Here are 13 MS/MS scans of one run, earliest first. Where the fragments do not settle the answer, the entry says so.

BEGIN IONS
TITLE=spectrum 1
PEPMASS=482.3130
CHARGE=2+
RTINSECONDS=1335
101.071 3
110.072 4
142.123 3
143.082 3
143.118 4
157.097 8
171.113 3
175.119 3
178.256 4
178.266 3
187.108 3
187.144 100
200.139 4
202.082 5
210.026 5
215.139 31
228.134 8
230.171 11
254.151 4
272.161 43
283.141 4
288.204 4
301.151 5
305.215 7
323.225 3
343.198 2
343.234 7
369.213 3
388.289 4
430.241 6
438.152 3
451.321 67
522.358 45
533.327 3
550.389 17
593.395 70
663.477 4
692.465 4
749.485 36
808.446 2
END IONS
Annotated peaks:
451.321 y1 +K(+304.21)
522.358 y2 +A
593.395 y3 +A
692.465 y4 +V
749.485 y5 +G
215.139 b2 +TI
272.161 b3 +G
254.151 b3-18
187.144 a2
143.082 internal AA
143.118 internal IG-28
157.097 internal GV
171.113 internal IG
228.134 internal GVA
305.215 cleaved tag
Peptide: TIGVAAK(+304.21)
P(correct): 98%
Other contenders: -
Calculated mass: 962.6085 Da; Order taken from the database: T1-I2

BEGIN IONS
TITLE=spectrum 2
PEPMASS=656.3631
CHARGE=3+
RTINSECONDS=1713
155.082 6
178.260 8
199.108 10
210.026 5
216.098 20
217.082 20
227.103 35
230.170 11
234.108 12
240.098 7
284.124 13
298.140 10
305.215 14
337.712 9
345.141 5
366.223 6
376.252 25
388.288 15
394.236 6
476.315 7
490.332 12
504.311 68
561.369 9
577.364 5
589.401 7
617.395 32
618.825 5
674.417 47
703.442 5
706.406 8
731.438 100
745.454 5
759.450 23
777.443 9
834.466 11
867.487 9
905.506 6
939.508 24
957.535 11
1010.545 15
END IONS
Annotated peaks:
234.108 y2 +QS
939.508 y6
1010.545 y7 +A
618.825 y9(2+) +PE
376.252 b1 +(+304.21)-A
504.311 b2 +Q
617.395 b3 +I
674.417 b4 +G
731.438 b5 +G
957.535 b7 +PE
759.450 b10(2+) +AGK(+304.21)
867.487 b12(2+) +SE
216.098 y2-18
217.082 y2-17
345.141 y3-18
476.315 a2
589.401 a3
703.442 a5
155.082 internal GP
199.108 internal PE-28
227.103 internal PE
284.124 internal GPE
298.140 internal PEA
490.332 internal GK(+304.21)
561.369 internal AGK(+304.21)
577.364 internal GK(+304.21)S
706.406 internal GK(+304.21)SE
777.443 internal K(+304.21)SEQ
305.215 cleaved tag
Peptide: (+304.21)-AQIGGPEAGK(+304.21)SEQS
P(correct): 99%
Other contenders: -
Calculated mass: 1966.0617 Da; Order taken from the database: P6-E7, G9-K10, S11-E12, Q13-S14

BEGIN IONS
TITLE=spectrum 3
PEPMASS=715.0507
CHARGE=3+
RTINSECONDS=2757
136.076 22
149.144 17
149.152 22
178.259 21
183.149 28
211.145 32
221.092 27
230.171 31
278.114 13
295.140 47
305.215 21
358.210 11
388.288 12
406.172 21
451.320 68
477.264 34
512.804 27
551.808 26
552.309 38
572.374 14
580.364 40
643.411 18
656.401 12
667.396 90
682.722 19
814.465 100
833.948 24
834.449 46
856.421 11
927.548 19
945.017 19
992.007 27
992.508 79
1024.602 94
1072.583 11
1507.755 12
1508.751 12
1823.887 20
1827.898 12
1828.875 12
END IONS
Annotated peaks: -
Peptide: no reliable match

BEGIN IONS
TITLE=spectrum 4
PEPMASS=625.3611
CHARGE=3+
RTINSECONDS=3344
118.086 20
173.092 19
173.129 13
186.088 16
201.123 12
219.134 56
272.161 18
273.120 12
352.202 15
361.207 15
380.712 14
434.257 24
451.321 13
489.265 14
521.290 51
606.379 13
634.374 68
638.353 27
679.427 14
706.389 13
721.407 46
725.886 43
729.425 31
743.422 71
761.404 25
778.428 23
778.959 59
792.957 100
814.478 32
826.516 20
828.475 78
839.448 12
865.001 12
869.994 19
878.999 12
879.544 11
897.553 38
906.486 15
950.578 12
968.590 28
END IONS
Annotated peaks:
118.086 y1 +V
219.134 y2 +T
826.516 y8
897.553 y9 +A
968.590 y10 +A
434.257 b1 +(+304.21)-E
521.290 b2 +S
634.374 b3 +L
721.407 b4 +S
778.428 b5 +G
906.486 b6 +Q
638.353 b10(2+)
743.422 b12(2+) +PL
792.957 b13(2+) +V
828.475 b14(2+) +A
878.999 b15(2+) +T
201.123 y2-18
272.161 y3-18
879.544 y9-18
950.578 y10-18
869.994 b15-18(2+)
606.379 a3
173.092 internal AT
186.088 internal GQ
273.120 internal SGQ
Peptide: (+304.21)-ESLSGQAAARPLVATV
P(correct): 99%
Other contenders: -
Calculated mass: 1873.0594 Da; Order taken from the database: A9-R10, P11-L12

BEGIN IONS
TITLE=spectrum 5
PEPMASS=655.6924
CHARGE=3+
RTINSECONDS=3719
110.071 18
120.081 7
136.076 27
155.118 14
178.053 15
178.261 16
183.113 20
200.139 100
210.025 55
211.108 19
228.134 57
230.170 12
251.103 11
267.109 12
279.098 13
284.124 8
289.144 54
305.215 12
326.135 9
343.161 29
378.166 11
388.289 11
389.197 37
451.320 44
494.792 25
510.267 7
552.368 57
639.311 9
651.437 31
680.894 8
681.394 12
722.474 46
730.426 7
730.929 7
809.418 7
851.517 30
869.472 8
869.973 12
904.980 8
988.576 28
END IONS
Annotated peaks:
451.320 y1 +K(+304.21)
552.368 y2 +T
651.437 y3 +V
722.474 y4 +A
851.517 y5 +E
988.576 y6 +H
494.792 y6(2+)
680.894 y10(2+)
730.426 y11(2+) +V
869.472 y13(2+) +DY
228.134 b2 +NL
343.161 b3 +D
211.108 b2-17
326.135 b3-17
200.139 a2
251.103 internal DY-28
267.109 internal HE
279.098 internal DY
378.166 internal DYV
110.071 imm. H
136.076 imm. Y
305.215 cleaved tag
681.394 y10(2+) isotope
730.929 y11(2+) isotope
869.973 y13(2+) isotope
Peptide: NLDYVATSIHEAVTK(+304.21)
P(correct): 99%
Other contenders: -
Calculated mass: 1964.0539 Da; Order taken from the database: N1-L2, A6-I9

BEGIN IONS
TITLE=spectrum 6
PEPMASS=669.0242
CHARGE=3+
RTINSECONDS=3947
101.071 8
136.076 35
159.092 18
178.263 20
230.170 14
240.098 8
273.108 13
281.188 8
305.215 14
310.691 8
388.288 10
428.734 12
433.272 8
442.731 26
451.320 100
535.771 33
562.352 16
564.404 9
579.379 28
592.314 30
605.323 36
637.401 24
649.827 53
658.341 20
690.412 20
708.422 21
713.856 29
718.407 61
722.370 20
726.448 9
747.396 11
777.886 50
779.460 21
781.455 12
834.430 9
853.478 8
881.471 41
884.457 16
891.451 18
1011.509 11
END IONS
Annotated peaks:
451.320 y1 +K(+304.21)
637.401 y2 +W
781.455 y4 +GS
1011.509 y6 +N(+0.98)D
605.323 b3 +(+304.21)-DQG
718.407 b4 +L
881.471 b5 +Y
310.691 y2-17(2+)
690.412 a4
853.478 a5
101.071 imm. Q
136.076 imm. Y
159.092 imm. W
305.215 cleaved tag
Peptide: (+304.21)-DQGLYIN(+0.98)DGSWK(+304.21)
P(correct): 90%
Other contenders: -
Calculated mass: 2004.0450 Da; Order taken from the database: D1-G3, N7-D8, G9-S10

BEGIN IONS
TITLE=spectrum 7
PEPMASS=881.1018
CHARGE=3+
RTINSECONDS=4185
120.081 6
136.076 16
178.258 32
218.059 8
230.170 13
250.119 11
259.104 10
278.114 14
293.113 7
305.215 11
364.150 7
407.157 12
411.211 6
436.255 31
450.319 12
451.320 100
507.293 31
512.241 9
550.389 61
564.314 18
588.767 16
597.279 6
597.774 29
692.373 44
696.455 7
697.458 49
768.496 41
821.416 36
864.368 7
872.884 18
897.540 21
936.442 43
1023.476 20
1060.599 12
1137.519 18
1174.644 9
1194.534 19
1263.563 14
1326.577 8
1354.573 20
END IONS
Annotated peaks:
451.320 y1 +K(+304.21)
550.389 y2 +V
697.458 y3 +F
768.496 y4 +A
897.540 y5 +E
1060.599 y6 +Y
1174.644 y7 +N
436.255 b1 +(+304.21)-M
507.293 b2 +A
564.314 b3 +G
692.373 b4 +Q
821.416 b5 +E
936.442 b6 +D
1023.476 b7 +S
1137.519 b8 +N
1194.534 b9 +G
1354.573 b10 +C(+57.02)
1326.577 a10
218.059 internal GC(+57.02)
250.119 internal NY-28
259.104 internal SNG
278.114 internal NY
293.113 internal YE
364.150 internal YEA
407.157 internal NYE
120.081 imm. F
136.076 imm. Y
305.215 cleaved tag
Peptide: (+304.21)-MAGQEDSNGC(+57.02)INYEAFVK(+304.21)
P(correct): 99%
Other contenders: -
Calculated mass: 2640.2809 Da; Order taken from the database: none

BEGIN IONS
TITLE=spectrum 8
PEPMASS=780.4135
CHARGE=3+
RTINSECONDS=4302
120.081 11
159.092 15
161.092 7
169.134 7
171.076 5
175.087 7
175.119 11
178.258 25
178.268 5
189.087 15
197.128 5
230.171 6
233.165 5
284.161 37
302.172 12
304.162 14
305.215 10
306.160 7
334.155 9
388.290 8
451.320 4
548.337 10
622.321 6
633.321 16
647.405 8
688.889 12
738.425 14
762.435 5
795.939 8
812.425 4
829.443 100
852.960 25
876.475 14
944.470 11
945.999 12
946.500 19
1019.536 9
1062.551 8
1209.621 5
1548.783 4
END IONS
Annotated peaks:
175.119 y1 +R
304.162 y2 +E
633.321 y5 +SIE
829.443 y7 +PV
944.470 y8 +D
688.889 y9(2+) +K(+304.21)
738.425 y10(2+) +V
795.939 y11(2+) +D
852.960 y12(2+) +N
945.999 y13(2+) +W
1019.536 y14(2+) +F
189.087 b2 +TS
302.172 b3 +I
171.076 b2-18
284.161 b3-18
161.092 a2
169.134 internal PV-28
197.128 internal PV
306.160 internal FW-28
334.155 internal FW
548.337 internal K(+304.21)D
647.405 internal DVK(+304.21)
762.435 internal DVK(+304.21)D
120.081 imm. F
159.092 imm. W
305.215 cleaved tag
946.500 y13(2+) isotope
Peptide: TSIFWNDVK(+304.21)DPVSIEER
P(correct): 99%
Other contenders: -
Calculated mass: 2338.2130 Da; Order taken from the database: T1-S2, P11-V12, S13-E15

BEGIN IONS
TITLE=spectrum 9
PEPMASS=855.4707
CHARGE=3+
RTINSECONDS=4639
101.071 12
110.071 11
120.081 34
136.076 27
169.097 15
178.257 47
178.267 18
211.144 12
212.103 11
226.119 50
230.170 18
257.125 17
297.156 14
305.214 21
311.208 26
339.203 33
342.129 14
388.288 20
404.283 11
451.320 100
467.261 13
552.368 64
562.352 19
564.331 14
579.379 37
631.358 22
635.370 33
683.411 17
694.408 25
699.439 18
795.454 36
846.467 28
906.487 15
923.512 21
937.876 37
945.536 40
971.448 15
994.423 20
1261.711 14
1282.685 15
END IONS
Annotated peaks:
451.320 y1 +K(+304.21)
579.379 y2 +Q
694.408 y3 +D
795.454 y4 +T
923.512 y5 +Q
1261.711 y9
631.358 y9(2+)
257.125 b3 +AQG
562.352 y2-17
906.487 y5-17
226.119 internal PAG
339.203 internal IPAG
467.261 internal PAGIQ
101.071 imm. Q
136.076 imm. Y
305.214 cleaved tag
Peptide: AQGLYETINVTIPAGIQTDQK(+304.21)
P(correct): 90%
Other contenders: -
Calculated mass: 2563.3818 Da; Order taken from the database: A1-G3, L4-I12, P13-I16

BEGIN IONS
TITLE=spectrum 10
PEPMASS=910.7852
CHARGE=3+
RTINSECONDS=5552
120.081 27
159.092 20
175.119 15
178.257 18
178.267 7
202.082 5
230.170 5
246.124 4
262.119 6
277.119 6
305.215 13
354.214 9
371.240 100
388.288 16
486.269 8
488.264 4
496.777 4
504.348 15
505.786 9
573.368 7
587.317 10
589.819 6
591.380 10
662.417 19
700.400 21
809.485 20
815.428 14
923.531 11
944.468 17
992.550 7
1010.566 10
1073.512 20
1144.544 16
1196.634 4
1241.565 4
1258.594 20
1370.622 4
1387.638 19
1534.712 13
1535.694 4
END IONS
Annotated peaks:
175.119 y1 +R
371.240 y3 +PV
486.269 y4 +D
587.317 y5 +T
700.400 y6 +L
815.428 y7 +D
944.468 y8 +E
1073.512 y9 +E
1144.544 y10 +A
1258.594 y11 +N
1387.638 y12 +E
1534.712 y13 +F
504.348 b2 +K(+304.21)A
591.380 b3 +S
662.417 b4 +A
809.485 b5 +F
923.531 b6 +N
1010.566 b7 +S
505.786 b7(2+)
1196.634 b8 +W
354.214 y3-17
1241.565 y11-17
1370.622 y12-17
573.368 b3-18
992.550 b7-18
496.777 b7-18(2+)
589.819 b8-18(2+)
202.082 internal NS
262.119 internal FN
277.119 internal FE
120.081 imm. F
159.092 imm. W
305.215 cleaved tag
Peptide: K(+304.21)ASAFNSWFENAEEDLTDPVR
P(correct): 95%
Other contenders: -
Calculated mass: 2729.3258 Da; Order taken from the database: K1-A2, P19-V20

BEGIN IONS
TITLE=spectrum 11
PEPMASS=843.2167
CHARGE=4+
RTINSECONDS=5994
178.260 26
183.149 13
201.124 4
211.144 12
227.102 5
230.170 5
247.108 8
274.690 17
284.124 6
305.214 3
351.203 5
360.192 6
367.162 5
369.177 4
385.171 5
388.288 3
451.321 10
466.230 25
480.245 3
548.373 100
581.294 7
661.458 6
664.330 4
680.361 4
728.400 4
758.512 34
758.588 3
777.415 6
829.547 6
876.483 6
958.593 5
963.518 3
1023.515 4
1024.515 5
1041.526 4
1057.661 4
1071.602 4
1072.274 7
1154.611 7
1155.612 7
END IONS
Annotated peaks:
451.321 y1 +K(+304.21)
548.373 y2 +P
274.690 y2(2+)
661.458 y3 +L
758.512 y4 +P
829.547 y5 +A
958.593 y6 +E
1057.661 y7 +V
728.400 b7
1041.526 b10 +DPT
1154.611 b11 +L
247.108 b2-18
360.192 b3-18
1023.515 b10-18
183.149 internal LP-28
201.124 internal SL
211.144 internal LP
227.102 internal PE
284.124 internal PEG
351.203 internal PPGV
369.177 internal PGVD
385.171 internal PEGT
466.230 internal PPGVD
305.214 cleaved tag
1024.515 b10-18 isotope
1155.612 b11 isotope
Peptide: YTLPPGVDPTLVSSSLSPEGTLTVEAPLPK(+304.21)
P(correct): 90%
Other contenders: -
Calculated mass: 3368.8291 Da; Order taken from the database: Y1-V7, D8-T10, V12-T23

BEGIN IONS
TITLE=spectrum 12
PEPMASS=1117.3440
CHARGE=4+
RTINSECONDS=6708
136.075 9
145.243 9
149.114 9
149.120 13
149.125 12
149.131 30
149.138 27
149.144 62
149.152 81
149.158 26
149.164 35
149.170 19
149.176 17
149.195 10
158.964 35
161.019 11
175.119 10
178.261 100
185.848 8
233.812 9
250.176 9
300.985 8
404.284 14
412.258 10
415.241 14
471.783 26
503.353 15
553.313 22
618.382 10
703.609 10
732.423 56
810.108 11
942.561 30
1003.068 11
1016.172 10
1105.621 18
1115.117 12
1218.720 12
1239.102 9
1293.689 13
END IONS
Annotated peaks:
175.119 y1 +R
810.108 y18(3+)
1293.689 y20(2+) +TG
404.284 b1 +(+304.21)-V
503.353 b2 +V
618.382 b3 +D
732.423 b4 +N
942.561 b6 +PI
1105.621 b7 +Y
1218.720 b8 +L
136.075 imm. Y
Peptide: (+304.21)-VVDNPIYLSDM(+15.99)GAALTGAESHELQDVLEETNILK(+304.21)R picked at isotope +1
P(correct): 80%
Other contenders: -

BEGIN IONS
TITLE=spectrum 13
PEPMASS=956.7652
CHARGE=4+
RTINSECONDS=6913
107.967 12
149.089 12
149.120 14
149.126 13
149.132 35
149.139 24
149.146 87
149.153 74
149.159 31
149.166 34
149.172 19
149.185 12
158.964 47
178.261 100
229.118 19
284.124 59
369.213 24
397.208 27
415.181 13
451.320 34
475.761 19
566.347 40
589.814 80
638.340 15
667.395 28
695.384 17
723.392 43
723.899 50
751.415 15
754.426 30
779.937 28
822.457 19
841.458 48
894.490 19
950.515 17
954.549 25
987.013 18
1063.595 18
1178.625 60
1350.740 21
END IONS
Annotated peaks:
451.320 y1 +K(+304.21)
566.347 y2 +D
667.395 y3 +T
754.426 y4 +S
841.458 y5 +S
954.549 y6 +I
1350.740 y10
751.415 b4
822.457 b5 +A
950.515 b6 +Q
475.761 b6(2+)
1063.595 b7 +L
1178.625 b8 +D
589.814 b8(2+)
638.340 b9(2+) +P
723.392 b11(2+) +LG
779.937 b12(2+) +I
987.013 b16(2+)
229.118 internal LD
284.124 internal PAD
397.208 internal PADI
415.181 internal LDAD
723.899 b11(2+) isotope
Peptide: (+304.21)-GH(+15.99)HVAQLDPLGILDADLDSSVPADIISSTDK(+304.21)
P(correct): 35%
Other contenders: (+304.21)-GHH(+15.99)VAQLDPLGILDADLDSSVPADIISSTDK(+304.21) (prob. 35%)
Localization is not certain.

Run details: Species of origin: Mus musculus. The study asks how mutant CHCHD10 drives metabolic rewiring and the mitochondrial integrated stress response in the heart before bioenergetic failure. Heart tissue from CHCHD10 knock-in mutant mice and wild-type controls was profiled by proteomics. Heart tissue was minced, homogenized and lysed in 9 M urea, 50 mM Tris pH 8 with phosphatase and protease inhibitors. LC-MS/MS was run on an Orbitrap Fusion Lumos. Digestion was done with trypsin. Fragmentation: HCD; instrument: Orbitrap Fusion Lumos.